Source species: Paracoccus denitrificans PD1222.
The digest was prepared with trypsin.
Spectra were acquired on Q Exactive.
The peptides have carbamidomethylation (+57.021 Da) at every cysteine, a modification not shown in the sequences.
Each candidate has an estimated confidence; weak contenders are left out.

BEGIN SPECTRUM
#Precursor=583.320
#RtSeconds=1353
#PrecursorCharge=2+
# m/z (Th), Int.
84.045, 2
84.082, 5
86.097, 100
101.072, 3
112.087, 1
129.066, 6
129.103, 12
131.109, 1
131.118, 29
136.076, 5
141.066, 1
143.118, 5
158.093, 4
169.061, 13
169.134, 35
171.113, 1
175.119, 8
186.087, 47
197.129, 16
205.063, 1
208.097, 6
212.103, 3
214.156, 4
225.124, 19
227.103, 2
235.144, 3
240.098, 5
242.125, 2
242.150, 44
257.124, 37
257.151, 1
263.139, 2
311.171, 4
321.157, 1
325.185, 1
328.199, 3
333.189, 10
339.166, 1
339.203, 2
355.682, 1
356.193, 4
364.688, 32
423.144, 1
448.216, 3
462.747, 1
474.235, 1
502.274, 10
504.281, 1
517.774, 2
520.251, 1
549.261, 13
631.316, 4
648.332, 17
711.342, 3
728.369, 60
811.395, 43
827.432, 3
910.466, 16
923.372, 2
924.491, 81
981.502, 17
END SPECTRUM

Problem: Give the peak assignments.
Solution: imm(E-H2O) (84.045), imm(L/I) (86.097), imm(Q) (101.072), imm(R-NH3) (112.087), int. GA (129.066), y1-NH3+ (158.093), int. PV-CO (169.134), y1+ (175.119), int. PV (197.129), a2+ (214.156), b2-NH3+ (225.124), int. PE (227.103), b2+ (242.150), int. GAQ (257.124), int. QPV (325.185), b3+ (339.203), y7-H2O++ (355.682), y7++ (364.688), y9++ (462.747), y5+ (502.274), y10-H2O++ (517.774), y6+ (631.316), y7-NH3+ (711.342), y7+ (728.369), y8+ (827.432), y9+ (924.491)

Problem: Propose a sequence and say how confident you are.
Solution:
1) IQPVPEGAQAR [0.99]